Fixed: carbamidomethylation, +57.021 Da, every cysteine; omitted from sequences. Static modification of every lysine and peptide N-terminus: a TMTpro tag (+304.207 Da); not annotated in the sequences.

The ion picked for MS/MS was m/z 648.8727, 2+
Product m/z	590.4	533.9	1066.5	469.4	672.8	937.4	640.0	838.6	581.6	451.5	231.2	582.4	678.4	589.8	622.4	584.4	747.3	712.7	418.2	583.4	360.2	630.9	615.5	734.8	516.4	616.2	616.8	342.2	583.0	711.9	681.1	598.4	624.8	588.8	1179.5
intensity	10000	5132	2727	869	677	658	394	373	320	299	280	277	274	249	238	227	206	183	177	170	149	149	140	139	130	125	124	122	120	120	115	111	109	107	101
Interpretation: LGFSEVELV
Confidence: secure
PTMs: only the fixed ones
Matched intensity: 23%
Bond coverage: 5 of 8
From protein: Creatine kinase B-type (Ckb, Q04447)
Location: 342-350
Observed mass: 1295.731 Da
Specificity: one end was not made by the enzyme
Residues whose order the peaks leave open: G2-F3, S4-E5, L8-V9
What each peak is: {"231.2": "y2", "360.2": "y3", "418.2": "b1", "469.4": "b6^2", "622.4": "b3", "640.0": "precursor-H2O^2", "838.6": "b5", "937.4": "b6", "1066.5": "b7"}

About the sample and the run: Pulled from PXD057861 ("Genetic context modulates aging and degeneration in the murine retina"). Species of origin: Mus musculus. The sample: material: retina; mixed conditions: nine mouse strains at 4, 12 and 18 months, both sexes, plus pooled carrier channel. The sample was digested using trypsin. MS instrument: Orbitrap Eclipse | fragmentation: CID. Fragment masses are of low resolution, good to about 0.5 m/z.